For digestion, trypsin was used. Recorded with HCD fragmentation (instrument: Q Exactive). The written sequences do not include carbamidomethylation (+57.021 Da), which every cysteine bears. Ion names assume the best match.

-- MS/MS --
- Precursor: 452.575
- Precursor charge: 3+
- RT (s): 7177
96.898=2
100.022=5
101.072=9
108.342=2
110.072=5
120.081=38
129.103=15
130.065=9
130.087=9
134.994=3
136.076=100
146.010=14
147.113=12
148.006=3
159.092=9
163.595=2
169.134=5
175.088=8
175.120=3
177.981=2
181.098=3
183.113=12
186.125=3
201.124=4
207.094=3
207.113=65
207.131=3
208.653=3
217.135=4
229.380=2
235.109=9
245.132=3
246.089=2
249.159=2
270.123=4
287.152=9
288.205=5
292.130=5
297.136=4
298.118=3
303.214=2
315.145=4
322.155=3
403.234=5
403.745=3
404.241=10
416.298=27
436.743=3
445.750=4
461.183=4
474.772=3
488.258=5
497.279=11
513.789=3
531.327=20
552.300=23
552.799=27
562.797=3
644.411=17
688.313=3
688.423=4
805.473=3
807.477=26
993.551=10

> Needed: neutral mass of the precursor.
Evaluating 3 × (m/z − 1.00728) gives 1354.703 Da.

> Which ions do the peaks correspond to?
147.11 y1+ +K | 303.21 y2+ +R | 416.30 y3+ +L | 208.65 y3++ | 531.33 y4+ +D | 644.41 y5+ +L | 807.48 y6+ +Y | 404.24 y6++ | 993.55 y7+ +W | 497.28 y7++ | 235.11 b2+ +AY | 129.10 y1-H2O+ | 130.09 y1-NH3+ | 552.30 y8-H2O++ | 552.80 y8-NH3++ | 207.11 a2+ | 287.15 int(QW-CO) | 292.13 int(YQ) | 315.15 int(QW) | 101.07 Imm-Q | 136.08 Imm-Y | 159.09 Imm-W

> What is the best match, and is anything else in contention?
1. AYQWYLDLRK, probability 0.99

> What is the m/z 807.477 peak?
The peak at m/z 807.477 is assigned to y6+, which represents the last 6 residues (YLDLRK), charge 1+.

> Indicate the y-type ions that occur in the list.
y1, y2, y3, y4, y5, y6 and y7.

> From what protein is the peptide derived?
Asparaginyl-tRNA synthetase (Nars2, Q8BGV0), residues 427 to 436.

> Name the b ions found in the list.
b2.